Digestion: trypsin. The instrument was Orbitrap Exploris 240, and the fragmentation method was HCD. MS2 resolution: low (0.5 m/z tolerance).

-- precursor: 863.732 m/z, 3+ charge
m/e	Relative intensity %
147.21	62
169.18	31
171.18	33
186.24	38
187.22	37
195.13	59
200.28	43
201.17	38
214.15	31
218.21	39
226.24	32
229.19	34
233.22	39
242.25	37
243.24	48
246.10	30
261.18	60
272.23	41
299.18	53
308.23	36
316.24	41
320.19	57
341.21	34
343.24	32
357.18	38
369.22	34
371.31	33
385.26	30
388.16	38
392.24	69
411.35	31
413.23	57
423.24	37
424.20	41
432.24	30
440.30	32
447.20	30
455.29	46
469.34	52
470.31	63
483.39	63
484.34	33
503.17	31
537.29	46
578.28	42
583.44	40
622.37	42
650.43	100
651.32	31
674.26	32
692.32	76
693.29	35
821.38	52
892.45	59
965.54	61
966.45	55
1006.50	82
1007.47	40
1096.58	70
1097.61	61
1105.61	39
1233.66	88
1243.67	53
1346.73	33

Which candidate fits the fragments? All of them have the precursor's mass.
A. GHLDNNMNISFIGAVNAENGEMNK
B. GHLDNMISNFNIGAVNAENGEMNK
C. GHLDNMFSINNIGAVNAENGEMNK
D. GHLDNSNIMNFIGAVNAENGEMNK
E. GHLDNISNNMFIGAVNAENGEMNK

Which one? E, GHLDNISNNMFIGAVNAENGEMNK. The number of matched b and y ions is 21 for A, 19 for B, 19 for C, 21 for D and 24 for E.

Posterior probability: 0.99
What each peak is: 147.21 y1 | 195.13 b2 | 243.24 y2-H2O | 261.18 y2 | 308.23 b3 | 369.22 b7++ | 392.24 y3 | 423.24 b4 | 483.39 b9++ | 537.29 b5 | 578.28 y5 | 622.37 b11++ or a6 | 650.43 b6 | 651.32 b6 13C | 692.32 y6 | 693.29 y6 13C | 821.38 y7 | 892.45 y8 | 965.54 b9 | 1006.50 y9 | 1007.47 y9 13C | 1096.58 b10 | 1097.61 b10 13C | 1105.61 y10 | 1233.66 y12 | 1243.67 b11 | 1346.73 y13